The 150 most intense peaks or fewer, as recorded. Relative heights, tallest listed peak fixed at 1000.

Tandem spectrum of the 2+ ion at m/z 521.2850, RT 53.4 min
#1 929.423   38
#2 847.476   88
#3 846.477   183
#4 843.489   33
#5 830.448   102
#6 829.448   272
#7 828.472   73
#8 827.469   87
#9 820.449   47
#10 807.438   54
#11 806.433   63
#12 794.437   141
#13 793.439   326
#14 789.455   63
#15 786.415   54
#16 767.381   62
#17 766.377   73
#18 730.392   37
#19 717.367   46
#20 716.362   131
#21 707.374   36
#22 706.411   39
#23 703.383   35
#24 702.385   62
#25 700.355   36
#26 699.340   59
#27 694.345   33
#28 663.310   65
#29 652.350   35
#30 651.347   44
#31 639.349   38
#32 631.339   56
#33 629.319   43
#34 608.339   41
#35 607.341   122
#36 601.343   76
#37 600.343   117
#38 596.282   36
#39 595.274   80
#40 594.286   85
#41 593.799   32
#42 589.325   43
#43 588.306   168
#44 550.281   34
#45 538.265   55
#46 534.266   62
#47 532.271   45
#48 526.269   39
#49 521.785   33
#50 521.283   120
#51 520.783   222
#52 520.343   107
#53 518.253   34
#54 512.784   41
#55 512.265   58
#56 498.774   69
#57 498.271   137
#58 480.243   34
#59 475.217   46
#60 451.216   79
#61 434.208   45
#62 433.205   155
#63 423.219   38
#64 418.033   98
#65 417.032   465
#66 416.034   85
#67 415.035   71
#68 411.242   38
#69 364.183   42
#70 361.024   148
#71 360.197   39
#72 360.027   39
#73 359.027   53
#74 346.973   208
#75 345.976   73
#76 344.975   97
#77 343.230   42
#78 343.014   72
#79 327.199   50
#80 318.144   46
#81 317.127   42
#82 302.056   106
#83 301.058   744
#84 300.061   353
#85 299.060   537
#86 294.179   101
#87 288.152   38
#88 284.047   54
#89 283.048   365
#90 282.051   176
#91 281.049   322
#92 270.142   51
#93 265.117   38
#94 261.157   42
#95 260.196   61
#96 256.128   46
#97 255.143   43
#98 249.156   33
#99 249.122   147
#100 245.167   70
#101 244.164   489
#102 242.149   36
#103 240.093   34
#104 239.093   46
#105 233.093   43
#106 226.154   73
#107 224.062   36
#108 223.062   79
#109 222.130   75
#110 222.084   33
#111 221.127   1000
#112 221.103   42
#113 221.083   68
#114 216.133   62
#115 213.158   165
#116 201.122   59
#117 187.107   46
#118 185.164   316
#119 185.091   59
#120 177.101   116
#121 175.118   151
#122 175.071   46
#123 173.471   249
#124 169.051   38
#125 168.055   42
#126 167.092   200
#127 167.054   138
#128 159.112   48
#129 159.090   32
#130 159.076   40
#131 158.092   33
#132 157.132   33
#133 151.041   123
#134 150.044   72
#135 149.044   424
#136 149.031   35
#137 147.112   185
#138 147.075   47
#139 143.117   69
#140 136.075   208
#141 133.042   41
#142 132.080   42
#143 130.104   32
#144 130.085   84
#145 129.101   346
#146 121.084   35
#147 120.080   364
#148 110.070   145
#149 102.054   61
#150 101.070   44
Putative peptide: TFSVTYVPK
Certainty: 0.99
Could also be: nothing close
Chemical formula: C50H76N10O14 | Precursor error: +1.2 ppm | Measured neutral mass: 1040.555 Da
Explained peaks: 120.080 (Imm-F), 121.084 (Imm-F M+1), 129.101 (y1-H2O), 130.085 (y1-NH3), 130.104 (y1-H2O M+1), 136.075 (Imm-Y), 147.112 (y1), 221.127 (a2), 222.130 (a2 M+1), 226.154 (y2-H2O), 244.164 (y2), 245.167 (y2 M+1), 249.122 (b2), 270.142 (int SVT-H2O), 288.152 (int SVT), 318.144 (b3-H2O), 343.230 (y3), 364.183 (int VTY), 451.216 (int SVTY), 518.253 (b5-H2O), 521.283 (p 2+), 521.785 (p 2+ M+1), 589.325 (y5-H2O), 607.341 (y5), 608.339 (y5 M+1), 706.411 (y6), 793.439 (y7), 794.437 (y7 M+1)
Further peaks fit a co-eluting peptide: LVLQIDNAR (2+, m/z 521.31): 175.118 (y1), 213.158 (b2), 360.197 (y3), 588.306 (y5), 716.362 (y6), 829.448 (y7)

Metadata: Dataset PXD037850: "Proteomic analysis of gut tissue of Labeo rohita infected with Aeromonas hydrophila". Derived from Labeo rohita. Conditions of this sample: material: intestine tissue; treatment: vehicle (PBS injection); time: 48 hours post infection. Proteolytic enzyme: trypsin. The instrument in this experiment was Orbitrap Fusion; ions were fragmented by HCD.